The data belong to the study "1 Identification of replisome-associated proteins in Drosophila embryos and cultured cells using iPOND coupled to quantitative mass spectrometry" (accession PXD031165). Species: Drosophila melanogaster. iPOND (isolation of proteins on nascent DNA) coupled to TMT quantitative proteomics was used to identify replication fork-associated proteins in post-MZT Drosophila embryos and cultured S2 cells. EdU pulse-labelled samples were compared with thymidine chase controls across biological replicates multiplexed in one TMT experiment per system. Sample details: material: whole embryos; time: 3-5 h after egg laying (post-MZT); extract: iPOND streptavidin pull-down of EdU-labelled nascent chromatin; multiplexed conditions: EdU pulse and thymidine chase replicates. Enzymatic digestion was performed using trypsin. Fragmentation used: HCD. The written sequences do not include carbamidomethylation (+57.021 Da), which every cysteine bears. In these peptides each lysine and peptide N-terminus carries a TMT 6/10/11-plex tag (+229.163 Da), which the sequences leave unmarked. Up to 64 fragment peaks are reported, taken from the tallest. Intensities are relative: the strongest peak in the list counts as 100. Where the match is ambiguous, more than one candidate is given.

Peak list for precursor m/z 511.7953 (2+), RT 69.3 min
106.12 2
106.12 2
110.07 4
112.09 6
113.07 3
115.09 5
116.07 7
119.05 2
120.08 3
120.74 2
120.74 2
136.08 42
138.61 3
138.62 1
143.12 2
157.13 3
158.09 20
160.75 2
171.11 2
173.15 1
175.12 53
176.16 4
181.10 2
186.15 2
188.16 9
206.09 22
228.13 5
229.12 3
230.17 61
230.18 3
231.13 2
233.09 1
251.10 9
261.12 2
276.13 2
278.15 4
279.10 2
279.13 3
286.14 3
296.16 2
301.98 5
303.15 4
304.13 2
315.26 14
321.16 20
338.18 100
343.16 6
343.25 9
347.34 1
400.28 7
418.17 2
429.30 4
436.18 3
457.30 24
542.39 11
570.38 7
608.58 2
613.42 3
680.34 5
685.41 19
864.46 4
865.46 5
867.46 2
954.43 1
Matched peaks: 175.12 (y1); 338.18 (y2); 680.34 (y6); 343.25 (b1); 400.28 (b2); 457.30 (b3); 570.38 (b4); 685.41 (b5); 158.09 (y1-NH3); 321.16 (y2-NH3); 436.18 (y3-NH3); 315.26 (a1); 429.30 (a3); 542.39 (a4); 143.12 (internal GL-CO); 171.11 (internal GL); 228.13 (internal GGL); 229.12 (internal LD); 251.10 (internal DY-CO); 279.10 (internal DY); 286.14 (internal GLD); 343.16 (internal GGLD); 112.09 (imm(R-NH3)); 136.08 (imm(Y)); 230.17 (cleaved tag)
Matches:
1. IGGLDYR | 0.98
PTMs: only the fixed ones
Monoisotopic mass: 1021.5759 Da
Bonds covered: 6 of 6
Neutral mass: 1021.576 Da
Specificity: one end was not made by the enzyme